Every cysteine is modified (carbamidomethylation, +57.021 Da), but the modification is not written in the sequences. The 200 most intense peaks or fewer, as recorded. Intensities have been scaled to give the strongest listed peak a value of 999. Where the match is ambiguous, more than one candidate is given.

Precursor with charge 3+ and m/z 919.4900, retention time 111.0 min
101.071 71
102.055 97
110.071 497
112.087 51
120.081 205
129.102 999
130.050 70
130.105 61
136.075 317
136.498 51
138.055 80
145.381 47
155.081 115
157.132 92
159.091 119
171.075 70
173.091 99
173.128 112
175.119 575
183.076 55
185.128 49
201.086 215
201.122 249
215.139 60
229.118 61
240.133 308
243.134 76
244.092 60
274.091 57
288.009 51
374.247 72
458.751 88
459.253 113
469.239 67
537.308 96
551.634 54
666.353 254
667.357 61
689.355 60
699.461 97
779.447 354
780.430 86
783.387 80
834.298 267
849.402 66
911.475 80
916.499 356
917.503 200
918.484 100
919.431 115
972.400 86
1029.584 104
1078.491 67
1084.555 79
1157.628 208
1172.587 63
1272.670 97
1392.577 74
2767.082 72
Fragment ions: 175.119 is y1; 374.247 is y3; 537.308 is y4; 666.353 is y5; 779.447 is y6; 916.499 is y7; 458.751 is y7^2; 1029.584 is y8; 1157.628 is y9; 1272.670 is y10; 201.086 is b2; 1084.555 is y18-NH3^2; 183.076 is b2-H2O; 783.387 is b7-H2O; 911.475 is b8-H2O; 102.055 is a1; 173.091 is a2; 157.132 is int. AL-CO; 185.128 is int. AL; 201.122 is int. ID-CO; 215.139 is int. LE-CO; 229.118 is int. ID; 243.134 is int. LE; 244.092 is int. DQ; 101.071 is Q immonium; 110.071 is H immonium; 112.087 is R-NH3 immonium; 136.075 is Y immonium; 459.253 is y7^2 isotope; 667.357 is y5 isotope; 917.503 is y7 isotope
Proposed peptide: EALEKTEKQLEAIDQLHLEYAKR isolated at M+1
Confidence: 0.60
Other contenders: EALEKTEKQ(deam)LEAIDQLHLEYAKR - 0.25; anything else - 0.15
Organism: Homo sapiens
Neutral mass: 2755.448 Da (M+1 peak)

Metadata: The sample originates from Homo sapiens. Experimental condition: material: primary fibroblasts; treatment: interleukin 1-beta; extract: cytoplasmic fraction; method: Q Exactive, data-dependent, label-free. Digest: trypsin. Fragmentation was done with HCD.